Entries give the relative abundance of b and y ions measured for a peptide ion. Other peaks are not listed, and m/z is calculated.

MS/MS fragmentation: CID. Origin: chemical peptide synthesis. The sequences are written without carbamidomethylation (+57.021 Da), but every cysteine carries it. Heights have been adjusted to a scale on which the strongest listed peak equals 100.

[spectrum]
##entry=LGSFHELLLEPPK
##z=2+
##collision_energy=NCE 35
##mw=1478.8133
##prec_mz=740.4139
1139.61/100 "b10";341.22/61 "y3";1010.57/24 "b9";938.56/23 "y8";1075.61/22 "y9";897.48/20 "b8";
809.51/18 "y7";655.36/15 "y11^2";671.31/12 "b6";696.43/12 "y6";784.40/12 "b7";583.34/11 "y5";
538.31/10 "y9^2";683.87/9 "y12^2";244.17/8 "y2";542.27/8 "b5";611.85/8 "y10^2";470.26/6 "y4";
1333.72/6 "b12";667.36/4 "b12^2";1236.66/4 "b11";1222.68/3 "y10";618.83/2 "b11^2"

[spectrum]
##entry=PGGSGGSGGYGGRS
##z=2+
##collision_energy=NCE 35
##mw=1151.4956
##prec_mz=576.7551
797.35/100 "y9";653.30/68 "y7";854.38/64 "y10";539.26/51 "y5";998.43/51 "y12";596.28/50 "y6";
740.33/50 "y8";941.41/35 "y11";500.21/21 "b7";212.10/13 "b3";299.14/13 "b4";356.16/12 "b5";
1055.45/12 "y13";528.23/9 "y13^2";413.18/8 "b6";471.21/6 "y11^2";557.23/6 "b8";524.23/4 "b13^2";
614.25/1 "b9"

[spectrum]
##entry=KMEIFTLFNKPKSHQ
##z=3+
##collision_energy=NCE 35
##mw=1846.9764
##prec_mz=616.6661
860.45/100 "y14^2";794.93/51 "y13^2";851.46/45 "b14^2";596.32/35 "y5";730.41/18 "y12^2";673.86/16 "y11^2";
600.33/10 "y10^2";562.79/9 "b9^2";838.45/9 "y7";863.47/8 "b7";493.26/5 "y8^2";649.34/5 "b5";
675.37/5 "b11^2";724.41/5 "y6";985.52/5 "y8";371.17/4 "y3";502.27/4 "b4";739.42/4 "b12^2";
750.39/4 "b6";549.81/3 "y9^2";1010.54/3 "b8";1124.58/3 "b9";260.14/2 "b2";284.14/2 "y2";
362.71/2 "y6^2";389.19/2 "b3";499.26/2 "y4";782.93/2 "b13^2";419.73/1 "y7^2"

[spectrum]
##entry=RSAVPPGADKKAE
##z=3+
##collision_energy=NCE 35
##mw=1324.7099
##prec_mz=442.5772
414.25/100 "b4";456.74/83 "y9^2";585.31/19 "y12^2";815.43/18 "y8";590.31/17 "y5";541.80/13 "y11^2";
718.37/12 "y7";256.15/11 "b5^2";408.22/8 "y8^2";426.22/8 "b9^2";554.32/7 "b11^2";331.18/6 "y6^2";
511.30/6 "b5";475.29/5 "y4";238.15/4 "y4^2";333.19/4 "b7^2";665.37/4 "b7";315.18/3 "b3";
347.19/3 "y3";368.71/3 "b8^2";661.35/3 "y6";148.06/2 "y1";219.10/2 "y2";295.66/2 "y5^2";
506.28/2 "y10^2";851.44/2 "b9";359.69/1 "y7^2";608.35/1 "b6"

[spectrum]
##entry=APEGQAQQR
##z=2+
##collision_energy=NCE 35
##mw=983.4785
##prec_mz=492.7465
457.23/100 "y8^2";687.35/31 "y6";502.27/21 "y4";816.40/21 "y7";431.24/14 "y3";483.22/14 "b5";
303.18/11 "y2";298.14/9 "b3";169.10/7 "b2";630.33/6 "y5";554.26/4 "b6";175.12/3 "y1";
355.16/2 "b4";408.70/2 "y7^2";682.32/2 "b7";810.37/2 "b8"

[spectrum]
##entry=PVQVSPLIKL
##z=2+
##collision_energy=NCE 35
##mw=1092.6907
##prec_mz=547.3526
897.58/100 "y8";834.51/66 "b8";670.45/51 "y6";769.52/51 "y7";325.19/37 "b3";511.29/36 "b5";
260.20/31 "y2";424.26/25 "b4";583.42/22 "y5";197.13/17 "b2";721.42/16 "b7";449.29/14 "y8^2";
481.81/14 "b9^2";498.83/14 "y9^2";486.36/10 "y4";373.28/6 "y3";996.65/6 "y9";608.34/4 "b6";
385.26/3 "y7^2";962.60/3 "b9";292.21/2 "y5^2";335.73/2 "y6^2"

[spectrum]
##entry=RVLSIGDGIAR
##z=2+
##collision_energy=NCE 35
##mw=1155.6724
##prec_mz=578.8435
416.26/100 "y4";741.43/89 "b7";982.57/11 "b10";1000.58/10 "y10";911.53/9 "b9";798.45/7 "b8";
901.51/7 "y9";569.38/5 "b5";175.12/4 "y1";399.73/4 "b8^2";788.43/4 "y8";588.31/3 "y6";
369.26/2 "b3";456.29/2 "b4";531.29/2 "y5";626.40/2 "b6";701.39/2 "y7"

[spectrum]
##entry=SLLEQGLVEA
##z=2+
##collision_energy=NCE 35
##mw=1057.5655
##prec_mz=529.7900
840.48/100 "b8";741.41/72 "b7";443.25/51 "b4";616.33/51 "y6";201.12/46 "b2";318.17/42 "y3";
219.10/29 "y2";488.27/28 "y5";571.31/28 "b5";969.53/20 "b9";314.21/12 "b3";745.37/12 "y7";
431.25/5 "y4";628.33/4 "b6";858.46/1 "y8";971.54/1 "y9"